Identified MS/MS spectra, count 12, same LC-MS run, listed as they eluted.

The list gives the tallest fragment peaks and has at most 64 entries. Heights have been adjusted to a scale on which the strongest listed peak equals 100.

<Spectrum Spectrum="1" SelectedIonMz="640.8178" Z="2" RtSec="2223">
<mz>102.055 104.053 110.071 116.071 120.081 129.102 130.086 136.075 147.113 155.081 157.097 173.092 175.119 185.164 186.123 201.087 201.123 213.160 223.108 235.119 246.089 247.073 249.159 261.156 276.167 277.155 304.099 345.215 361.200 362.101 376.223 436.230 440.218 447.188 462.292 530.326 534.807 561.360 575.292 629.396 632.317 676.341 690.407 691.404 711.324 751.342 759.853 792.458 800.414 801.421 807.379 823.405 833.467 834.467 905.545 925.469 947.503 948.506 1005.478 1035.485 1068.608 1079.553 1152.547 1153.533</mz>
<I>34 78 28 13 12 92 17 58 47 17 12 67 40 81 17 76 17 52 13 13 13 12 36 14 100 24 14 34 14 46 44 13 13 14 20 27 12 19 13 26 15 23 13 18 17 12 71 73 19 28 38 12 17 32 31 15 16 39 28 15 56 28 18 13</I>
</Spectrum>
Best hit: KGGNTFVWDTR, 0.90
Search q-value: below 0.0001
Neutral mass: 1279.621 Da
Assigned peaks: imm. F at 120.081 | y1 at 175.119 | b2 at 186.123 | y2 at 276.167 | y5 at 676.341 | y6 at 823.405 | b9 at 1005.478 | y10 at 1152.547
Probably co-isolated: VIYIYVGKPTK/2 at m/z 640.88, with y1 at 147.113 | b2 at 213.160 | y3 at 345.215 | b3 at 376.223 | y5 at 530.326 | y6 at 629.396 | y7 at 792.458 | y8 at 905.545 | y9 at 1068.608

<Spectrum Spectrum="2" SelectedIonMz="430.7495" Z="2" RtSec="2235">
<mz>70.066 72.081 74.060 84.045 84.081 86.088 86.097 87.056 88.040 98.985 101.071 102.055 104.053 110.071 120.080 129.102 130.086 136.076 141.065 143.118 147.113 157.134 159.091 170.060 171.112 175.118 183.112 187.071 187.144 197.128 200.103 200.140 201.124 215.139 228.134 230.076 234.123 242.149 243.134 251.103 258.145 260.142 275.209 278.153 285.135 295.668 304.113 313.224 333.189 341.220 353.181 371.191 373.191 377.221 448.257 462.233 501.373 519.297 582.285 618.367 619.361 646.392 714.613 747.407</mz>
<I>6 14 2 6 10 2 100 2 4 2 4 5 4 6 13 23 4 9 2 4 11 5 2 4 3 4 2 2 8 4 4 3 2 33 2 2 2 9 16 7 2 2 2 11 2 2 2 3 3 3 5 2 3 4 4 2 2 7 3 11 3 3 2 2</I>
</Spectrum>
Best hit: LEVAAVMK, 0.99
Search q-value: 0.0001
Neutral mass: 859.484 Da
Assigned peaks: imm. V at 72.081 | imm. E-H2O at 84.045 | imm. K-NH3 at 84.081 | imm. L/I at 86.097 | imm. E at 102.055 | imm. M at 104.053 | y1-H2O at 129.102 | y1-NH3 at 130.086 | int. VA-CO at 143.118 | y1 at 147.113 | int. VA at 171.112 | a2 at 215.139 | int. VAA at 242.149 | b2 at 243.134 | y2-H2O at 260.142 | y2 at 278.153 | int. VAAV at 341.220 | int. EVAA at 371.191 | int. AAVM at 373.191 | y3 at 377.221 | y4 at 448.257 | y5 at 519.297 | y6 at 618.367 | y7 at 747.407

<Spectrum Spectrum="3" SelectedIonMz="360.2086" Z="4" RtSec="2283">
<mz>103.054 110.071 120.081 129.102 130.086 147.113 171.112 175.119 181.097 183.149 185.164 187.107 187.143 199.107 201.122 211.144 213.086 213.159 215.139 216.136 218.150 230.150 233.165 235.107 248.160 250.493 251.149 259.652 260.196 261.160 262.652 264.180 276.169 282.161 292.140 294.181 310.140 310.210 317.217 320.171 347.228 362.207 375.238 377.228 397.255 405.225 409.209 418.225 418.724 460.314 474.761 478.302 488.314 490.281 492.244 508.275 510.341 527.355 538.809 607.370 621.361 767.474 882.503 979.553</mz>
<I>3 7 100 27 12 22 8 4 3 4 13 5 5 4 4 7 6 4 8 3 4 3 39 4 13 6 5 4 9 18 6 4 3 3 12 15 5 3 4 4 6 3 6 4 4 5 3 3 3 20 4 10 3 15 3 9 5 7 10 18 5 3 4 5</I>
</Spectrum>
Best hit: FLTPPDEKLHLK, 0.99
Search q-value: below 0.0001
Neutral mass: 1436.805 Da
Assigned peaks: imm. H at 110.071 | imm. F at 120.081 | y1-H2O at 129.102 | y1-NH3 at 130.086 | y1 at 147.113 | int. TP-CO at 171.112 | int. TP-H2O at 181.097 | int. LT-CO at 187.143 | int. TP at 199.107 | int. PD at 213.086 | int. LT at 215.139 | a2 at 233.165 | int. LH at 251.149 | y2 at 260.196 | b2 at 261.160 | int. PPD at 310.140 | b3 at 362.207 | y6-H2O²⁺ at 375.238 | y3 at 397.255 | y8²⁺ at 490.281 | y4 at 510.341 | y9²⁺ at 538.809 | y6 at 767.474 | y7 at 882.503 | y8 at 979.553

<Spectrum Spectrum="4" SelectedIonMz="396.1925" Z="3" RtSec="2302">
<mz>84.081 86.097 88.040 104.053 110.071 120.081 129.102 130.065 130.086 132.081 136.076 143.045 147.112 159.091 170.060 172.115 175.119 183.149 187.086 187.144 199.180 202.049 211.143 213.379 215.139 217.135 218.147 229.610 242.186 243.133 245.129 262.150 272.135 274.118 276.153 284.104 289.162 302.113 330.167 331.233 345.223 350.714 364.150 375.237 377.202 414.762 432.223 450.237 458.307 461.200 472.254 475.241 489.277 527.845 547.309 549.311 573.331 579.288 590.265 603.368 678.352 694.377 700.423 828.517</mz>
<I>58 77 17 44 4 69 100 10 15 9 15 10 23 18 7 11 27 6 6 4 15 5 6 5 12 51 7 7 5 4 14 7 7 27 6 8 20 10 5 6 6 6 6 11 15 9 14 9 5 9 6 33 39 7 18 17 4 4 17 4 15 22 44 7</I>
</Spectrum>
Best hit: KYGTFDWNR, 0.99
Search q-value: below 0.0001
Neutral mass: 1185.556 Da
Assigned peaks: imm. K-NH3 at 84.081 | imm. D at 88.040 | imm. F at 120.081 | imm. Y at 136.076 | imm. W at 159.091 | y1 at 175.119 | y3-NH3²⁺ at 229.610 | y2-NH3 at 272.135 | y2 at 289.162 | int. TFD at 364.150 | b4-H2O at 432.223 | b4 at 450.237 | y3 at 475.241 | b5-H2O at 579.288 | y4 at 590.265

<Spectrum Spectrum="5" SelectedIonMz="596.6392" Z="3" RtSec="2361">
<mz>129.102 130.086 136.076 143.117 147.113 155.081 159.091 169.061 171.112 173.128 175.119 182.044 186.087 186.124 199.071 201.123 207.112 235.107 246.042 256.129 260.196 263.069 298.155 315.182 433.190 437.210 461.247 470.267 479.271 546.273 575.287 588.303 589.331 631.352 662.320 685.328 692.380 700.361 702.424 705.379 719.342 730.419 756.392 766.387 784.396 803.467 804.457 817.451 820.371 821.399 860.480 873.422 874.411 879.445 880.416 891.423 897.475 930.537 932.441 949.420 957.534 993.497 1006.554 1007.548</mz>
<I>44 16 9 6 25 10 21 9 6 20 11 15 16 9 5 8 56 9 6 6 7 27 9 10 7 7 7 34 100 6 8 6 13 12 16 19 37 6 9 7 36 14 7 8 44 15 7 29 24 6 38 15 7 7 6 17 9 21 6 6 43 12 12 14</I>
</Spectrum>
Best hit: LTHFDAVIATGSNNTAR, 0.99
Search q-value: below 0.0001
Neutral mass: 1786.896 Da
Assigned peaks: y1 at 175.119 | y9-H2O²⁺ at 437.210 | y4 at 461.247 | y5 at 575.287 | y6 at 662.320 | b6 at 685.328 | y7 at 719.342 | b7-H2O at 766.387 | b7 at 784.396 | y9-H2O at 873.422 | y9 at 891.423 | b8 at 897.475

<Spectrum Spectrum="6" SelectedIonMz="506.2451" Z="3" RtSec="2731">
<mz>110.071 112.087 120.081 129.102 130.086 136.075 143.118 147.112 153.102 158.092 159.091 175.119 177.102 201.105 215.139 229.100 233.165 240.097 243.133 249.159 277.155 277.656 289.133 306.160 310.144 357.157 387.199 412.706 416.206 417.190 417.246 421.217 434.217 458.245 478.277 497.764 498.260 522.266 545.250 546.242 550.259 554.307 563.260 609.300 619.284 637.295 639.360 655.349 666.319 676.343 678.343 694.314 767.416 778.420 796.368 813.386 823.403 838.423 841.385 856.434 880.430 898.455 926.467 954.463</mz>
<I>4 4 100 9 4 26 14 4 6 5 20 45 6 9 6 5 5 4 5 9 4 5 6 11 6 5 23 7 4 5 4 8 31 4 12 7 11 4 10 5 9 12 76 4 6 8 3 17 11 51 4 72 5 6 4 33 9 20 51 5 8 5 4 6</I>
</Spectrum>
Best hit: RTEYSGFLEQMR, 0.99
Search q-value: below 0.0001
Neutral mass: 1515.713 Da
Assigned peaks: imm. R-NH3 at 112.087 | imm. F at 120.081 | imm. Y at 136.075 | y1-NH3 at 158.092 | y1 at 175.119 | int. LE-CO at 215.139 | int. LE at 243.133 | y2-NH3 at 289.133 | y2 at 306.160 | b5-H2O²⁺ at 310.144 | b3 at 387.199 | y3-H2O at 416.206 | y3-NH3 at 417.190 | y3 at 434.217 | a4 at 522.266 | y4-H2O at 545.250 | y4-NH3 at 546.242 | b4 at 550.259 | y4 at 563.260 | a5 at 609.300 | b5-H2O at 619.284 | b5 at 637.295 | a6 at 666.319 | y5 at 676.343 | b6 at 694.314 | a7 at 813.386 | y6 at 823.403 | b7 at 841.385 | y7 at 880.430 | a8 at 926.467 | b8 at 954.463

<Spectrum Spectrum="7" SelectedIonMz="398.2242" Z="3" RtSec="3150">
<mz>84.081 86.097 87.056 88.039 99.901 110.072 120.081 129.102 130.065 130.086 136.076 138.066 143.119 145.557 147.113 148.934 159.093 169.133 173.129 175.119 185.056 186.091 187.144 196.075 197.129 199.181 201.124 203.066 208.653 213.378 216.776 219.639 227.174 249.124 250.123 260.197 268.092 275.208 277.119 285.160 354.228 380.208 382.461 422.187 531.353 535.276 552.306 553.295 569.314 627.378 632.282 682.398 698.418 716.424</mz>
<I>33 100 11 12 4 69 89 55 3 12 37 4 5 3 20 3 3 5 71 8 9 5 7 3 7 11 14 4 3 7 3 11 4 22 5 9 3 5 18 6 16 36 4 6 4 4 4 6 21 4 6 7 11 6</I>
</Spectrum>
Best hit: SIFEANTGILK, 0.99
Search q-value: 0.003
Neutral mass: 1191.651 Da
Assigned peaks: imm. K-NH3 at 84.081 | imm. L/I at 86.097 | imm. N at 87.056 | imm. F at 120.081 | y1-H2O at 129.102 | y1-NH3 at 130.086 | y1 at 147.113 | a2 at 173.129 | y3²⁺ at 187.144 | int. IL-CO at 199.181 | b2 at 201.124 | int. IL at 227.174 | int. FE-CO at 249.124 | y2 at 260.197 | int. FE at 277.119 | y5 at 531.353 | y6-H2O at 627.378 | y7-H2O at 698.418 | y7 at 716.424

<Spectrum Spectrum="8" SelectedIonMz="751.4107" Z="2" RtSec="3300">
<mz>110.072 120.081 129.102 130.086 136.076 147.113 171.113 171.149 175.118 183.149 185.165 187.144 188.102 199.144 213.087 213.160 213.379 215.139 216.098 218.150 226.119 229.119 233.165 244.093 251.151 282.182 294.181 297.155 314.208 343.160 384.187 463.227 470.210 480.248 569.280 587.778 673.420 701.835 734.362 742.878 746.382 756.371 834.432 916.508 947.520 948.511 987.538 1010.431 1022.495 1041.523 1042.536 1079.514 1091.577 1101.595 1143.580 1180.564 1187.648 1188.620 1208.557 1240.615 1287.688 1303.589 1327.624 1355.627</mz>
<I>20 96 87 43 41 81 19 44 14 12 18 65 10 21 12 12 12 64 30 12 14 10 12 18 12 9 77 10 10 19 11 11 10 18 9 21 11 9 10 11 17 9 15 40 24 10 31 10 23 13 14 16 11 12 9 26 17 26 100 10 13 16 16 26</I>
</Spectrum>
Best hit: TIVSNAGGEGSVVIAK, 0.90
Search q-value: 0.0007
Neutral mass: 1500.807 Da
Assigned peaks: y1-H2O at 129.102 | y1-NH3 at 130.086 | y1 at 147.113 | a2 at 187.144 | b2 at 215.139 | y2 at 218.150 | int. GGE at 244.093 | b3 at 314.208 | y7 at 673.420 | y10 at 916.508 | y11 at 987.538 | y12 at 1101.595 | y13 at 1188.620 | y14 at 1287.688

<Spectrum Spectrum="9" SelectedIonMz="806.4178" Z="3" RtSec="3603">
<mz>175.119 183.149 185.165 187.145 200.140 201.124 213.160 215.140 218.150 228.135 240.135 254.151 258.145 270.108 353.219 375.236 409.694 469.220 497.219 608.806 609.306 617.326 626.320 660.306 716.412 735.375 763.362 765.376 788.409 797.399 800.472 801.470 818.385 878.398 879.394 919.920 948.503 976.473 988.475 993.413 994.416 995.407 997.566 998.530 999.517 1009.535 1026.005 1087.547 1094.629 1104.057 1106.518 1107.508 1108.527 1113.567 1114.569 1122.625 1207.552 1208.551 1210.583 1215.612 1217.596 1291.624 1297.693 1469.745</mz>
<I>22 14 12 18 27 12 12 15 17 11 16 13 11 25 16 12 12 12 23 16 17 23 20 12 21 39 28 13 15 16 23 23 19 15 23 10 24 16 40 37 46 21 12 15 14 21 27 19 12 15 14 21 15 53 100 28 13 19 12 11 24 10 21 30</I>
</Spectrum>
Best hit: KEIVDISYPGDIVGLHDTGNFK, 0.90
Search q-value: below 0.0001
Neutral mass: 2416.232 Da
Assigned peaks: b2-H2O at 240.135 | b2 at 258.145 | int. PGD at 270.108 | b3-H2O at 353.219 | y7²⁺ at 409.694 | b11²⁺ at 609.306 | y14²⁺ at 735.375 | y7 at 818.385 | b8 at 948.503 | y9 at 988.475 | y10 at 1087.547 | b11 at 1217.596 | y14 at 1469.745

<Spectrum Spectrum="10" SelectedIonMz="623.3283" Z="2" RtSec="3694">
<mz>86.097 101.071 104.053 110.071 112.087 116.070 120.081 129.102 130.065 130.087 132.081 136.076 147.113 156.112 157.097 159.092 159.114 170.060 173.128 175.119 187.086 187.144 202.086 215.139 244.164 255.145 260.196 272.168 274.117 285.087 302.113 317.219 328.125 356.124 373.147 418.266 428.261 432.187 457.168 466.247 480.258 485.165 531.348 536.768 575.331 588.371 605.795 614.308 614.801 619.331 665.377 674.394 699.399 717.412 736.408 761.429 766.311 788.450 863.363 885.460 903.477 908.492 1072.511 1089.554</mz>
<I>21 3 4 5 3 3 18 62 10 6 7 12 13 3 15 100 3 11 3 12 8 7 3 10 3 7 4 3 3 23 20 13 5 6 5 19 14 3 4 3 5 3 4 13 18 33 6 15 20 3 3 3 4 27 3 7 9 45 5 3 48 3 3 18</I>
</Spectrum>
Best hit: GVWDAEGLTGLK, 0.99
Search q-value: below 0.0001
Neutral mass: 1244.642 Da
Assigned peaks: imm. L/I at 86.097 | a2 at 129.102 | y1-NH3 at 130.087 | y1 at 147.113 | b2 at 157.097 | imm. W at 159.092 | int. LT-CO at 187.144 | int. LT at 215.139 | y2 at 260.196 | int. WD-CO at 274.117 | int. WD at 302.113 | y3 at 317.219 | int. WDA at 373.147 | y4 at 418.266 | y5 at 531.348 | y10-NH3²⁺ at 536.768 | y6 at 588.371 | y7-H2O at 699.399 | y7 at 717.412 | y8 at 788.450 | y9-H2O at 885.460 | y9 at 903.477 | y10 at 1089.554

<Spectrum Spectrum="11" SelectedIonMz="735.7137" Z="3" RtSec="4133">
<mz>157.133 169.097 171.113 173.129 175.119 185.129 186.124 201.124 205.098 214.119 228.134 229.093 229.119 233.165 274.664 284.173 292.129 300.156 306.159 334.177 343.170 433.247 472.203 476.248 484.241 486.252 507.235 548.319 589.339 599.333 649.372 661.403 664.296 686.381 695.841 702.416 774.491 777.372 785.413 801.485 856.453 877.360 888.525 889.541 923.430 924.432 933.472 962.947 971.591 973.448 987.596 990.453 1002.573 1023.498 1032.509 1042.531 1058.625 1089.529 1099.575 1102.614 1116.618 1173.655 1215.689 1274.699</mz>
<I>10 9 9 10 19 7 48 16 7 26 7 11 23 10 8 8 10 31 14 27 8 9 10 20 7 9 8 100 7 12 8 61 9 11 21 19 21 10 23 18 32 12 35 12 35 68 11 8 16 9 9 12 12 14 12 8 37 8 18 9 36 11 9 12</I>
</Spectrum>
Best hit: NVEEYQNLVNNNIIPLYR, 0.99
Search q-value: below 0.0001
Neutral mass: 2204.119 Da
Assigned peaks: y1 at 175.119 | a2 at 186.124 | b2 at 214.119 | y4²⁺ at 274.664 | b4 at 472.203 | y4 at 548.319 | y5 at 661.403 | y6 at 774.491 | b7 at 877.360 | y7 at 888.525 | b8 at 990.453 | y8 at 1002.573 | b9 at 1089.529 | y9 at 1116.618 | y10 at 1215.689

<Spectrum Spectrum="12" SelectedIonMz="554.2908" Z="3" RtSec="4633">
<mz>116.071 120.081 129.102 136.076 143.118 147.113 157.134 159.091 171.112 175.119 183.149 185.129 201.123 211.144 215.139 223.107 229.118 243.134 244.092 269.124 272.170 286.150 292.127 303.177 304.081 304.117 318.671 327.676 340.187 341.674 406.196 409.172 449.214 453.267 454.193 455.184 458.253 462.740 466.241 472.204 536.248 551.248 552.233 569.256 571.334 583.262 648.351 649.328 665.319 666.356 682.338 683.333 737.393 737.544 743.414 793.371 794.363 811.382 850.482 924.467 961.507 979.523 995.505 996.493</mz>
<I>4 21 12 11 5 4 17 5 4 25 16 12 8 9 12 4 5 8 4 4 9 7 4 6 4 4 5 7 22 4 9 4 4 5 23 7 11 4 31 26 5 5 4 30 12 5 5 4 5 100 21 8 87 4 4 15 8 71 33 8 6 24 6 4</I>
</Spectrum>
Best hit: QDLDPIEIALSYQR, 0.99
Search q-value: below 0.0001
Neutral mass: 1659.851 Da
Assigned peaks: imm. Y at 136.076 | int. IA-CO at 157.134 | y1 at 175.119 | int. PI-CO at 183.149 | int. IA at 185.129 | int. LS at 201.123 | int. PI at 211.144 | int. IE-CO at 215.139 | int. DL at 229.118 | int. IE at 243.134 | b2 at 244.092 | y2-NH3 at 286.150 | int. YQ at 292.127 | y2 at 303.177 | int. PIE at 340.187 | y3-NH3 at 449.214 | int. PIEI at 453.267 | b4-H2O at 454.193 | y3 at 466.241 | b4 at 472.204 | y4-NH3 at 536.248 | b5-H2O at 551.248 | b5-NH3 at 552.233 | b5 at 569.256 | y5-H2O at 648.351 | y5-NH3 at 649.328 | b6-NH3 at 665.319 | y5 at 666.356 | b6 at 682.338 | y6 at 737.393 | b7-H2O at 793.371 | b7-NH3 at 794.363 | b7 at 811.382 | y7 at 850.482 | b8 at 924.467 | y8-H2O at 961.507 | y8 at 979.523 | b9 at 995.505

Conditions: The sample is from Maribacter sp. MAR_2009_72. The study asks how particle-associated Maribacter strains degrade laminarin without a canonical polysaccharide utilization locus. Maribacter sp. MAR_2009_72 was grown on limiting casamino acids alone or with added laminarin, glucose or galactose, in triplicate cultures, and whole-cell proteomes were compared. Recorded for this sample: strain: MAR_2009_72 (DSM 29384); material: cells; medium: HaHa_100V with 0.3 g/L casamino acids; treatment: galactose; dose: 2 g/L; time: harvest at OD600 0.25. The protease here was trypsin. Setup: Q Exactive HF, HCD.